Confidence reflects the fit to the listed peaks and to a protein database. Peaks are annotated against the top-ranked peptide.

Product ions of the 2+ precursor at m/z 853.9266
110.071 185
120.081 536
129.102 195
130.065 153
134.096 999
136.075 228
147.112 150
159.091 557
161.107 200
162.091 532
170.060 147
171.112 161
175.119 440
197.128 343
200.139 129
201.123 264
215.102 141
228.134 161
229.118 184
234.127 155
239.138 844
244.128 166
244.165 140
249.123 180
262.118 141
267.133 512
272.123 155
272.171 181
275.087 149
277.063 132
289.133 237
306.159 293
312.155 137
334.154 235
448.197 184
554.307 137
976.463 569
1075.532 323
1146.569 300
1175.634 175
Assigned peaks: 120.081 F immonium, 159.091 W immonium, 175.119 y1, 228.134 int AVG, 244.128 int VGS, 306.159 a2, 334.154 b2, 448.197 b3, 554.307 y4-NH3, 976.463 y8, 1075.532 y9, 1146.569 y10
Top hit: WFNLAVGSTC(+57.02)PWLR (90%)
Mods: carbamidomethylation on C10 | Chemical formula: C80H115N21O19S | Precursor mass error: -0.7 ppm | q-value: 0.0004 | Organism: Rattus norvegicus | Measured neutral mass: 1705.839 Da | Residues whose order the peaks leave open: W1-F2, G7-L13

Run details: The material is from Rattus norvegicus. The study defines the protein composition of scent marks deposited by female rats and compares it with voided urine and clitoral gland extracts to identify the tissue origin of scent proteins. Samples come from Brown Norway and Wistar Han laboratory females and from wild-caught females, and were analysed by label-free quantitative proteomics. Recorded for this sample: method: nanoLC-MS/MS, data-dependent acquisition, label-free. The digestion used trypsin.